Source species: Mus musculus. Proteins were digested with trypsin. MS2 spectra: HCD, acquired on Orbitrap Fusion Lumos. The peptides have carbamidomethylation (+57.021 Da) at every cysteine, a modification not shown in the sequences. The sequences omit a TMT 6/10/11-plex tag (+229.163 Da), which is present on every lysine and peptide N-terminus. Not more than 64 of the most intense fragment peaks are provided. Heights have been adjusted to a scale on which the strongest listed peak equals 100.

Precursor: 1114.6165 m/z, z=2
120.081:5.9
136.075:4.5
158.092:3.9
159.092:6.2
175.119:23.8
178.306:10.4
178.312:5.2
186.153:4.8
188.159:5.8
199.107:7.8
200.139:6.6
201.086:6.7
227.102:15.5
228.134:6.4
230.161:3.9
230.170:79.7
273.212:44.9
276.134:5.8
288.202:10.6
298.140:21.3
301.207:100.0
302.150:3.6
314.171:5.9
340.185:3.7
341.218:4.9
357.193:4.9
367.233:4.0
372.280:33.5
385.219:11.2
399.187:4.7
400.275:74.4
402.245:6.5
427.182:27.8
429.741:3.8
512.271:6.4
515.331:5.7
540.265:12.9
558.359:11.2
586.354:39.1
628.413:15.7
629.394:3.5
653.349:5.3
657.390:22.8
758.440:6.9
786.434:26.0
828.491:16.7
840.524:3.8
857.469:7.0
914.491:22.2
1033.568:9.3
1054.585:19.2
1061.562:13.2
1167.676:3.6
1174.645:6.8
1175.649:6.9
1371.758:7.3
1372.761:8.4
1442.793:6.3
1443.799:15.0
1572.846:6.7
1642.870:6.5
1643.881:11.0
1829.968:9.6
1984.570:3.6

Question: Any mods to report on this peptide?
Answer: Nope.

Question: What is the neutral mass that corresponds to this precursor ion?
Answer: Subtract 1.00728 from the m/z and multiply the result by 2: 2227.218 Da.

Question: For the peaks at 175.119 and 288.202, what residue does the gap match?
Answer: A gap of 113.083 fits leucine or isoleucine (L/I), residue mass 113.084.

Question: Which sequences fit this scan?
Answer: AVWAEAGFLPEAELLNLR
P(correct): 99%

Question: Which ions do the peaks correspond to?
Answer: y1 +R 175.119 | y2 +L 288.202 | y3 +N 402.245 | y4 +L 515.331 | y5 +L 628.413 | y7 +AE 828.491 | y9 +PE 1054.585 | y10 +L 1167.676 | y12 +GF 1371.758 | y13 +A 1442.793 | y15 +AE 1642.870 | b1 +A 301.207 | b2 +V 400.275 | b3 +W 586.354 | b4 +A 657.390 | b5 +E 786.434 | b6 +A 857.469 | b7 +G 914.491 | b8 +F 1061.562 | b9 +L 1174.645 | y1-NH3 158.092 | y3-NH3 385.219 | a1 273.212 | a2 372.280 | a3 558.359 | a4 629.394 | a5 758.440 | a8 1033.568 | internal PE-CO 199.107 | internal LN-CO 200.139 | internal AE 201.086 | internal PE 227.102 | internal LN 228.134 | internal AGF 276.134 | internal PEA 298.140 | internal AEL 314.171 | internal LPE 340.185 | internal LLN 341.218 | internal VWA 357.193 | internal PEAE 427.182 | internal PEAEL 540.265 | internal PEAELL 653.349 | F immonium 120.081 | W immonium 159.092 | whole tag 230.170 | b9 isotope 1175.649 | y12 isotope 1372.761 | y15 isotope 1643.881

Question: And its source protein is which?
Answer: Transketolase (Tkt, P40142), residues 84 to 101.

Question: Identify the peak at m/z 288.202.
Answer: m/z 288.202, ion y2, the last 2 residues (LR), charge 1+.